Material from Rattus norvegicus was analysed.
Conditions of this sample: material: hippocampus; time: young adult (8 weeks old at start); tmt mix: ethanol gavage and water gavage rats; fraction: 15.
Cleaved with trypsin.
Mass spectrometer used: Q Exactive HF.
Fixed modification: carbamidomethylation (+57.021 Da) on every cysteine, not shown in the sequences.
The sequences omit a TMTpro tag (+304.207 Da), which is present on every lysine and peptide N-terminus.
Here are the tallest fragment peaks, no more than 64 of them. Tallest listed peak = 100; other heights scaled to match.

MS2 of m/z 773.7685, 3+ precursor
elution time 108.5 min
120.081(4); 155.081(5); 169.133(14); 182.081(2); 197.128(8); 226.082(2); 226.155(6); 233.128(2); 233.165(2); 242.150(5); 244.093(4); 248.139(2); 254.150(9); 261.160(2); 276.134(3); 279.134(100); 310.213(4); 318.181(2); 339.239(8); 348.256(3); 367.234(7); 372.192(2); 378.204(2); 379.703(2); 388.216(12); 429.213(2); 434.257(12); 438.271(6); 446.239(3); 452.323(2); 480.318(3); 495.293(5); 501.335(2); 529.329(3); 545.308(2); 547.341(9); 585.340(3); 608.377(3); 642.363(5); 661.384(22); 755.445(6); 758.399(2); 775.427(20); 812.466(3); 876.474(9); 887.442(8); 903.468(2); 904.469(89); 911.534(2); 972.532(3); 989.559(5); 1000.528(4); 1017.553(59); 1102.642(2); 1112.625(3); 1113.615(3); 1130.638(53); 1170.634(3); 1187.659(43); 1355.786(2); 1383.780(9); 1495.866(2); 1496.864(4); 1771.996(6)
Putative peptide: ELNNEILGPVIQFLGVPY
Estimated confidence: 99%
Modifications: only the fixed ones
Elemental formula: C103[13C]7H172N22[15N]2O30
Intensity explained: 88%
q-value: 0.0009
Matched peaks:
* 120.081 = immonium F
* 155.081 = int(GP)
* 169.133 = int(PV-28)
* 182.081 = y1
* 197.128 = int(PV)
* 226.082 = int(NE-18)
* 233.165 = int(FL-28)
* 242.150 = int(IQ)
* 244.093 = int(NE)
* 248.139 = int(QF-28)
* 254.150 = int(GPV)
* 261.160 = int(FL)
* 276.134 = int(QF)
* 279.134 = y2
* 310.213 = int(PVI)
* 318.181 = int(FLG)
* 367.234 = int(LGPV)
* 378.204 = y3
* 434.257 = b1
* 438.271 = int(PVIQ)
* 446.239 = int(QFLG)
* 529.329 = b2-18
* 547.341 = b2
* 585.340 = int(PVIQF)
* 661.384 = b3
* 758.399 = b4-17
* 775.427 = b4
* 876.474 = a5
* 887.442 = b5-17
* 904.469 = b5
* 989.559 = a6
* 1000.528 = b6-17
* 1017.553 = b6
* 1102.642 = a7
* 1112.625 = b7-18
* 1113.615 = b7-17
* 1130.638 = b7
* 1170.634 = b8-17
* 1187.659 = b8
* 1355.786 = a10
* 1383.780 = b10
* 1496.864 = b11
* 1771.996 = b13